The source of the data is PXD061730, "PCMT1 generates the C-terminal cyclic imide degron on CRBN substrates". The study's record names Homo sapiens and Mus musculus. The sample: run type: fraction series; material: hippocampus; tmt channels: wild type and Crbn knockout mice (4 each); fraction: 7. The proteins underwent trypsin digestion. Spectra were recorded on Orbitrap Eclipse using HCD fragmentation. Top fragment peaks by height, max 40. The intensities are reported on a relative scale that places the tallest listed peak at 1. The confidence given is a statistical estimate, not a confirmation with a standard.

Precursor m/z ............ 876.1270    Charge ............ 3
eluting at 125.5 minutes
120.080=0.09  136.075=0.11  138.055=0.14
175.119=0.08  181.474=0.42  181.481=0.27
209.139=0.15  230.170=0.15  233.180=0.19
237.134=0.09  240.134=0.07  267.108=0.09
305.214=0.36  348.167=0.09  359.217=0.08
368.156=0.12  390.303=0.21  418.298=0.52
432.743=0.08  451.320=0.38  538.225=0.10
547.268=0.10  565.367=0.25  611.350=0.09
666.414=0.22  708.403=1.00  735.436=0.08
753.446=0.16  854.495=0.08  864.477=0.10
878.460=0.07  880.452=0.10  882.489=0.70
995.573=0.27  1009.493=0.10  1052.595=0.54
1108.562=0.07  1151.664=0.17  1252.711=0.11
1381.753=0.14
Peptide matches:
* (tmtpro)-LFTSELGVTEHVEGDPC(cam)K(tmtpro), probability 0.99
Modifications: a TMTpro tag on the N-terminus, carbamidomethylation on C17 and a TMTpro tag on K18
Elemental formula: C103[13C]14H186N24[15N]4O37S
Calculated mass: 2625.3605 Da
Share of listed intensity explained: 76%
Observed mass: 2625.359 Da
Annotation:
120.080=0.09 [imm F]  136.075=0.11 [none]  138.055=0.14 [none]
175.119=0.08 [none]  181.474=0.42 [none]  181.481=0.27 [none]
209.139=0.15 [internal HV-CO]  230.170=0.15 [none]  233.180=0.19 [none]
237.134=0.09 [internal HV]  240.134=0.07 [none]  267.108=0.09 [internal EH]
305.214=0.36 [whole tag]  348.167=0.09 [none]  359.217=0.08 [none]
368.156=0.12 [internal TEH]  390.303=0.21 [a1]  418.298=0.52 [b1]
432.743=0.08 [none]  451.320=0.38 [y1]  538.225=0.10 [none]
547.268=0.10 [none]  565.367=0.25 [b2]  611.350=0.09 [y2]
666.414=0.22 [b3]  708.403=1.00 [y3]  735.436=0.08 [b4-H2O]
753.446=0.16 [b4]  854.495=0.08 [a5]  864.477=0.10 [b5-H2O]
878.460=0.07 [none]  880.452=0.10 [y5]  882.489=0.70 [b5]
995.573=0.27 [b6]  1009.493=0.10 [y6]  1052.595=0.54 [b7]
1108.562=0.07 [y7]  1151.664=0.17 [b8]  1252.711=0.11 [b9]
1381.753=0.14 [b10]